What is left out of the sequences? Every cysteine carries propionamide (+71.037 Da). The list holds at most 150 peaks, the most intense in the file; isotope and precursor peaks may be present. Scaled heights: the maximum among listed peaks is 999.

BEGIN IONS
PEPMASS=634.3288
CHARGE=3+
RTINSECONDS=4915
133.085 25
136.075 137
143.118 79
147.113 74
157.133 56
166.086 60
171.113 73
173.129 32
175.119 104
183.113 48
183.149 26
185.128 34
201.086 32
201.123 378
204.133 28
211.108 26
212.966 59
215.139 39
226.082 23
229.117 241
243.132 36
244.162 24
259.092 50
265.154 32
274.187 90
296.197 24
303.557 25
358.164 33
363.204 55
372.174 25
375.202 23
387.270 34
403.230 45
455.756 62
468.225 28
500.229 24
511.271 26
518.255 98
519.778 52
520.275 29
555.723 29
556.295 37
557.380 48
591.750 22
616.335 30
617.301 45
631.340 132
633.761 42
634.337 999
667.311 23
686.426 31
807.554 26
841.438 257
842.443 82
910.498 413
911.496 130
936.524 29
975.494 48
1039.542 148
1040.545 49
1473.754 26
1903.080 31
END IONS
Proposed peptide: EELIAELQDCEGLIVR 0.90
PTMs: only the fixed ones
Theoretical neutral mass: 1899.9612 Da
Mass error: +1.8 ppm
Explained intensity: 9%
Species: Bos taurus
Residues the ladder does not order: I4-A5, E6-Q8, D9-C10, G12-L13
Ions assigned:
- y1, 175.119
- y2, 274.187
- b2, 259.092
- y5, 557.380
- y8, 975.494
- b5, 556.295
- y3, 387.270
- y6, 686.426
- b3, 372.174

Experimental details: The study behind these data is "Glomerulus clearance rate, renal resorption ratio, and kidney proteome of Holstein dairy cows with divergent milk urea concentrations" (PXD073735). Sampled organism(s): Bos taurus. Digested with trypsin. The instrument used was Q Exactive HF.